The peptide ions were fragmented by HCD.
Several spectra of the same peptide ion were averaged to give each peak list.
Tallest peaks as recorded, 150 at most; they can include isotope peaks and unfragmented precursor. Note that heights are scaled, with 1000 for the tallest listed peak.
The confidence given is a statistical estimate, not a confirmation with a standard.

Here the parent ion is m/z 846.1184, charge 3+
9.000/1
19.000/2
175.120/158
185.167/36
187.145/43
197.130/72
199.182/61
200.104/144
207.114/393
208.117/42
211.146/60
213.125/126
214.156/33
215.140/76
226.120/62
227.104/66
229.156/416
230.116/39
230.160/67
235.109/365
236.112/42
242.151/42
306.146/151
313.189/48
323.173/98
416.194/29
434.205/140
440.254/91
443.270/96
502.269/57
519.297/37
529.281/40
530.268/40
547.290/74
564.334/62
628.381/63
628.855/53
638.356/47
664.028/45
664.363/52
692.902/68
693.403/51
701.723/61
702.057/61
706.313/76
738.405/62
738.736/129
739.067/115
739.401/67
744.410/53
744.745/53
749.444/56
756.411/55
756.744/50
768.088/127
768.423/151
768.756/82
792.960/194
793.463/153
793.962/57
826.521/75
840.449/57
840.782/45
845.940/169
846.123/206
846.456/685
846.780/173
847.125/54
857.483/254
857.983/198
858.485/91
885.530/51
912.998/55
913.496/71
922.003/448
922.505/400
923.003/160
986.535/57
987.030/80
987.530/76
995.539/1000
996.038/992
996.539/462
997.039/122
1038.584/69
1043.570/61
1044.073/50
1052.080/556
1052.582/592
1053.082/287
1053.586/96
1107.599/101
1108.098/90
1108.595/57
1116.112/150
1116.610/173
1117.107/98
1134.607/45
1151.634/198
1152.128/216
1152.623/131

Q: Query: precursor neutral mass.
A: Mass (neutral) 2535.333 Da, computed as (m/z − 1.00728) × 3.

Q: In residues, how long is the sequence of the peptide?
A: A total of 22 residues.

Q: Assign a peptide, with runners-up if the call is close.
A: SFAQLFEESLKEIETRPGSIVR (very strong, 99%)

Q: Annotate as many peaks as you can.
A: 175.12 is y_1, 200.10 is int(AQ), 207.11 is a_2, 208.12 is a_2 isotope, 214.16 is int(QL-CO), 235.11 is b_2, 236.11 is b_2 isotope, 242.15 is int(QL), 306.15 is b_3, 313.19 is int(AQL), 416.19 is b_4-H2O, 434.21 is b_4, 443.27 is y_8++, 519.30 is a_5, 529.28 is b_5-H2O, 530.27 is b_5-NH3, 547.29 is b_5, 564.33 is y_10++, 628.38 is y_6, 628.86 is y_11++, 692.90 is y_12++, 693.40 is y_12++ isotope, 744.41 is y_19+++, 744.75 is y_19+++ isotope, 749.44 is y_13++, 768.09 is y_20+++, 768.42 is y_20+++ isotope, 768.76 is y_20+++ 2nd isotope, 792.96 is y_14++, 793.46 is y_14++ isotope, 793.96 is y_14++ 2nd isotope, 840.45 is prec-NH3+++, 840.78 is prec-NH3+++ isotope, 846.12 is prec+++, 857.48 is y_15++, 857.98 is y_15++ isotope, 858.49 is y_15++ 2nd isotope, 885.53 is y_8, 913.00 is y_16-H2O++, 913.50 is y_16-NH3++, 922.00 is y_16++, 922.51 is y_16++ isotope, 923.00 is y_16++ 2nd isotope, 986.54 is y_17-H2O++, 987.03 is y_17-NH3++, 987.53 is y_17-NH3++ isotope, 995.54 is y_17++, 996.04 is y_17++ isotope, 996.54 is y_17++ 2nd isotope, 997.04 is y_17++ 3rd isotope, 1043.57 is y_18-NH3++, 1044.07 is y_18-NH3++ isotope, 1052.08 is y_18++, 1052.58 is y_18++ isotope, 1053.08 is y_18++ 2nd isotope, 1053.59 is y_18++ 3rd isotope, 1107.60 is y_19-NH3++, 1108.10 is y_19-NH3++ isotope, 1108.60 is y_19-NH3++ 2nd isotope, 1116.11 is y_19++, 1116.61 is y_19++ isotope, 1117.11 is y_19++ 2nd isotope, 1151.63 is y_20++, 1152.13 is y_20++ isotope, 1152.62 is y_20++ 2nd isotope